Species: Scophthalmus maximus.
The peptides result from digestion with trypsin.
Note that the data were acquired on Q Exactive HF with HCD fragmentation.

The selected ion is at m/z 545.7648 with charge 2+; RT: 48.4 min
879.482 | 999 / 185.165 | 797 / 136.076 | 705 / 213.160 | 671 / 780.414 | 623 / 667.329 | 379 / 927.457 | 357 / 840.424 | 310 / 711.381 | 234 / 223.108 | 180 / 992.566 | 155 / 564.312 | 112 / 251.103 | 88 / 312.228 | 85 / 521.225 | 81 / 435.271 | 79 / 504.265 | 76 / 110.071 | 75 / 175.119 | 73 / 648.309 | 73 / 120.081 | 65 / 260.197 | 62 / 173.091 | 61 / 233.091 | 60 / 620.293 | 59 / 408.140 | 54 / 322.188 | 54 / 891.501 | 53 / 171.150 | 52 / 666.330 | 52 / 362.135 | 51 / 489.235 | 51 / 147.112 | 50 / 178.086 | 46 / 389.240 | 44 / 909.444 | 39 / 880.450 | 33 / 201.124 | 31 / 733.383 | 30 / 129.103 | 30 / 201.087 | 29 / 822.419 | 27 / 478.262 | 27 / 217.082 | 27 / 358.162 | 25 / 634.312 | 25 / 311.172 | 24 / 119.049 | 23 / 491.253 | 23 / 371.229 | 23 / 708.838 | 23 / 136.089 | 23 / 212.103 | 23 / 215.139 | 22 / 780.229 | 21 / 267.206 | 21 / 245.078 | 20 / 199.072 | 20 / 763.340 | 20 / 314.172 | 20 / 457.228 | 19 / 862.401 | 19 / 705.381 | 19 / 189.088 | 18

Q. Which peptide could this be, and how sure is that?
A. YSEFELFR
Match confidence: confident

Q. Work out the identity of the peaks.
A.
136.076  immonium Y
927.457  y7
840.424  y6
711.381  y5
223.108  a2
564.312  y4
251.103  b2
435.271  y3
175.119  y1
120.081  immonium F
233.091  b2-H2O
322.188  y2
362.135  b3-H2O
909.444  y7-H2O
822.419  y6-H2O

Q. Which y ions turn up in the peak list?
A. y1, y2, y3, y4, y5, y6 and y7.

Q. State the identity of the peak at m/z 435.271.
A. m/z: 435.271 | Ion: y3 | Description: the last 3 residues (LFR), charge 1+